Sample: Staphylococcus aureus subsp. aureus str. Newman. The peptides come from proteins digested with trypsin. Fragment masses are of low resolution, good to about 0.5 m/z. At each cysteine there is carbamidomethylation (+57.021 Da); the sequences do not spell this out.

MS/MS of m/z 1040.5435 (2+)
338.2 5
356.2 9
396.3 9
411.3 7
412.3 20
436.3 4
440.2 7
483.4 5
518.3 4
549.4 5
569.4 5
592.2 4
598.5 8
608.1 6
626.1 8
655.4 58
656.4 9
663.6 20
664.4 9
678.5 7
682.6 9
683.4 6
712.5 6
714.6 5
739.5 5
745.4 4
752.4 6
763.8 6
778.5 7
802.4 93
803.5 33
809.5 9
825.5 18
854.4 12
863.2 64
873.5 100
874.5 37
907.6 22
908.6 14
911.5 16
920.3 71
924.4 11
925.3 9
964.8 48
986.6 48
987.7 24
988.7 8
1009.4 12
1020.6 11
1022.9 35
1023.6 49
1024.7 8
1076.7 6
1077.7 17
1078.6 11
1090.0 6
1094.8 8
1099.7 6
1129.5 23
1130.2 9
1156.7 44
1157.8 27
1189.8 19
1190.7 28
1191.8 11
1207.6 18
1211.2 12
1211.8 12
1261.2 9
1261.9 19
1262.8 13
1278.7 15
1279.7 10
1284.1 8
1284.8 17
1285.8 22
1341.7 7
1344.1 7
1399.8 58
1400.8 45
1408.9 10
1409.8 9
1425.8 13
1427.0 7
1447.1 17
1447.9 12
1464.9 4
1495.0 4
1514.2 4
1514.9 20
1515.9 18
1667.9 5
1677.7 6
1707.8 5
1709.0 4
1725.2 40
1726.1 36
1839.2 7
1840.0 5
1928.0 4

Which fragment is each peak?
338.2: b3-H2O | 356.2: b3 | 396.3: y3 | 436.3: b4-NH3 | 549.4: b5-NH3 | 598.5: y5 | 655.4: y6 | 656.4: y6 iso1 | 778.5: b7-NH3 | 802.4: y7 | 803.5: y7 iso1 | 863.2: y16^2+ | 873.5: y8 | 874.5: y8 iso1 | 907.6: b8-NH3 | 908.6: b8-NH3 iso1 | 920.3: y17^2+ | 924.4: b8 | 986.6: y9 | 987.7: y9 iso1 | 1076.7: b10-H2O | 1077.7: b10-NH3 | 1078.6: b10-NH3 iso1 | 1099.7: y10 | 1156.7: y11 | 1157.8: y11 iso1 | 1190.7: b11-NH3 | 1191.8: b11-NH3 iso1 | 1207.6: b11 | 1278.7: b12 | 1279.7: b12 iso1 | 1285.8: y12 | 1399.8: y13 | 1400.8: y13 iso1 | 1408.9: b13-NH3 | 1409.8: b13-NH3 iso1 | 1425.8: b13 | 1427.0: b13 iso1 | 1464.9: b14-H2O | 1514.9: y14 | 1515.9: y14 iso1 | 1667.9: b16-NH3 | 1725.2: y16 | 1726.1: y16 iso1

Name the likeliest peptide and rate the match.
QINPLDNEGLLAFGSDLQK[Label:13C(6)15N(2)]
Confidence: near certain, 99%
Other candidates: none found